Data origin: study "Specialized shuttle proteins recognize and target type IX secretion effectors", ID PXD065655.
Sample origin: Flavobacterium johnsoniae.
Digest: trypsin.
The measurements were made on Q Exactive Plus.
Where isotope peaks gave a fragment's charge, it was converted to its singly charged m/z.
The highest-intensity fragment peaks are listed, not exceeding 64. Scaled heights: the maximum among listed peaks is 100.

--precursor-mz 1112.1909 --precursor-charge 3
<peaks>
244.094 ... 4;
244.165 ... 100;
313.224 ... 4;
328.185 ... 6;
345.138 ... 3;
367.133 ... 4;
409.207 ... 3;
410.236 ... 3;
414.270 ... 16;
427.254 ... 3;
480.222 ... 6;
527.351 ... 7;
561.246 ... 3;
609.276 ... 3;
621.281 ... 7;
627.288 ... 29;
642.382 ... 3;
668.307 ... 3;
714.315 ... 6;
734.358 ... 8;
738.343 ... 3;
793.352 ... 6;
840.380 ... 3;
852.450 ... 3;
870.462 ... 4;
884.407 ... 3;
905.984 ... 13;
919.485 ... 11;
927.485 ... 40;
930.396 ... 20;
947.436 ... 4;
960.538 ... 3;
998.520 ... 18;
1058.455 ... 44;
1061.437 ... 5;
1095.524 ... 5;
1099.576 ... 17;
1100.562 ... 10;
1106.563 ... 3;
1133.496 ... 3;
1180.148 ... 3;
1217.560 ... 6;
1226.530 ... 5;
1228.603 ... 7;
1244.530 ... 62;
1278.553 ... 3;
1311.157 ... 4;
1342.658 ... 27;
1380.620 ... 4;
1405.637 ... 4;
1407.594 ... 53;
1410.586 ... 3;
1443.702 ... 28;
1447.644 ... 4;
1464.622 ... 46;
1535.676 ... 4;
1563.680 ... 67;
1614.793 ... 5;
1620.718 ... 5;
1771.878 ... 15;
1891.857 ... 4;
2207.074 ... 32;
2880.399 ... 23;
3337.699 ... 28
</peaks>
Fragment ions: internal DQ at 244.094 | y2 at 244.165 | internal TDQ at 345.138 | b4 at 367.133 | y4 at 414.270 | b5 at 480.222 | y5 at 527.351 | b6-H2O at 609.276 | b6 at 627.288 | y6 at 642.382 | b7 at 714.315 | y8-H2O at 852.450 | y8 at 870.462 | y9 at 927.485 | b9 at 930.396 | y10 at 998.520 | b10 at 1058.455 | y11 at 1099.576 | b11-H2O at 1226.530 | y12 at 1228.603 | b11 at 1244.530 | y13 at 1342.658 | b12 at 1407.594 | y14 at 1443.702 | b13 at 1464.622 | b14 at 1563.680 | b15 at 1620.718 | y18 at 1771.878 | b18 at 1891.857
Ranking:
- HGGDIFSTDQWYGVGTGLTNETAGNNDLGIPK 99%
PTMs: none; Calculated monoisotopic mass: 3333.5538 Da; Error: -0.9 ppm; Cleavages seen: 22 of 31; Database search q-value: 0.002; Protein: SusC-like TonB-dependent receptor (Fjoh_0403, A5FMY7); Stretches of unproven order: H1-D4, T8-D9, T16-L18, G29-I30, P31-K32